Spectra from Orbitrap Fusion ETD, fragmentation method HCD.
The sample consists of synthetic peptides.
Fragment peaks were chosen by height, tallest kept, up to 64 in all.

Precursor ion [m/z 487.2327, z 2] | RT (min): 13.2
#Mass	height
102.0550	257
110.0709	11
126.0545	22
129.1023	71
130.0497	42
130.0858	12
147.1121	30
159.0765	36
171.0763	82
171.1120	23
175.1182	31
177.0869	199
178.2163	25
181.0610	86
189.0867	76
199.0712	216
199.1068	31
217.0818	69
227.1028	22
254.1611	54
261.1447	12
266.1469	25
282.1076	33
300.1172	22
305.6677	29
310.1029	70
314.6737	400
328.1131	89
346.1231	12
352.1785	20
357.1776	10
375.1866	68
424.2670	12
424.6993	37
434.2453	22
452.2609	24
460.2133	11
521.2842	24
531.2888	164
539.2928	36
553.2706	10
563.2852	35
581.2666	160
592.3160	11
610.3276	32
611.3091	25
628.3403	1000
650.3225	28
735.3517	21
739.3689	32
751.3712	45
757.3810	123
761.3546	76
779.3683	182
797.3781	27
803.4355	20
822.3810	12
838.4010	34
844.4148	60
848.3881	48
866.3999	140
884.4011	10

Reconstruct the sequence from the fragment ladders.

The precursor appears at m/z 487.2327 with charge 2+; its neutral mass is 972.451 Da.

The y series goes from the C-terminus, and its starting value is water plus a proton (19.018):
y2 177.0869: +158.0691 = a gap (could be A + S, or G + T, in either order)
y4 375.1866: +198.0997 = a gap (could be P + T, in either order)
y5 531.2888: +156.1022 = R
y6 628.3403: +97.0515 = P
y7 757.3810: +129.0407 = E
y8 844.4148: +87.0338 = S
How far from the last y ion to MH+? 129.04 = E

The b series is read from the N-terminus and starts from a proton (1.007):
b2 217.0818: +216.0745 = a gap (could be D + T, or E + S, in either order)
b3 346.1231: +129.0413 = E
b 797.3781: +451.2550 = a gap, left open
b 884.4011: +87.0230 = S
Subtracting water and the last b ion from MH+: 71.05 = A

These steps get as far as ESEPR[198.0997 Da]SA, leaving the gaps open.

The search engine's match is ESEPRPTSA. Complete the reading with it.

Gap 198.0997 -> PT (198.100)
Its calculated mass is 972.451 Da, and the precursor gives 972.451.

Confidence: secure
Labelled peaks:
177.0869	y2
375.1866	y4
531.2888	y5
266.1469	y5(2+)
628.3403	y6
314.6737	y6(2+)
757.3810	y7
844.4148	y8
217.0818	b2
346.1231	b3
797.3781	b7
884.4011	b8
159.0765	y2-H2O
357.1776	y4-H2O
610.3276	y6-H2O
611.3091	y6-NH3
305.6677	y6-H2O(2+)
739.3689	y7-H2O
199.0712	b2-H2O
328.1131	b3-H2O
581.2666	b5-H2O
779.3683	b7-H2O
866.3999	b8-H2O
102.0550	a1
189.0867	a2
171.1120	internal-PT-CO
199.1068	internal-PT
227.1028	internal-EP
254.1611	internal-PR
452.2609	internal-PRPT
539.2928	internal-PRPTS